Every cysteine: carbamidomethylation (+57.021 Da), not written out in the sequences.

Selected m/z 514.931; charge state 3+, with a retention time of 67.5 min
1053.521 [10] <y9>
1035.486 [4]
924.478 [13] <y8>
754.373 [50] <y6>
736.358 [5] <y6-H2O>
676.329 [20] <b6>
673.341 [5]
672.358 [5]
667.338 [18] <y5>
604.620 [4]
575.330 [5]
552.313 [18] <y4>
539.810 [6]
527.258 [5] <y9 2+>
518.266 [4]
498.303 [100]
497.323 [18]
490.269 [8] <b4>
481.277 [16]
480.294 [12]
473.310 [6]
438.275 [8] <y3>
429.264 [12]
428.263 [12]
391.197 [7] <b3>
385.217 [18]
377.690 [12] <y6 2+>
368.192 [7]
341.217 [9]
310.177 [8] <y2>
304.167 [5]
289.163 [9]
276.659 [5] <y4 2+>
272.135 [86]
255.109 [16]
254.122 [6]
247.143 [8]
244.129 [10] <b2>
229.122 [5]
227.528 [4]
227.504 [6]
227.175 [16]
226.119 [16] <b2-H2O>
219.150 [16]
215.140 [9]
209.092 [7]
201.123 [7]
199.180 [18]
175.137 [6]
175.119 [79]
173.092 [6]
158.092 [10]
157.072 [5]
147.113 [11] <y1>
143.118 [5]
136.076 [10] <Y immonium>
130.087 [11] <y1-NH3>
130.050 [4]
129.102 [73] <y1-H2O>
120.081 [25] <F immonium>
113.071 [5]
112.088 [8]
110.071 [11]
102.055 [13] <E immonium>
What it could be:
#1 DKFVEGLSN[+0.9840]NKYK (98%)
Mods: deamidation on N9; Chemical formula: C69H107N17O23; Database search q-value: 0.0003; Source protein: Respiratory supercomplex factor 2, mitochondrial (RCF2, P53721); Species: Saccharomyces cerevisiae; Precursor neutral mass: 1541.771 Da; Order taken from the database: D1-K2

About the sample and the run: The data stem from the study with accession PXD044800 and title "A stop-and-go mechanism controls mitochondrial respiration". organism=Saccharomyces cerevisiae. Mitochondria solubilised in digitonin for blue-native PAGE slices, or in Laemmli buffer for SDS-PAGE sections; in-gel tryptic digestion; nano-LC C18 reversed phase; Orbitrap Exploris 480, positive mode, data-dependent HCD MS/MS, label-free. Digestion was done with trypsin. MS used: Orbitrap Exploris 480.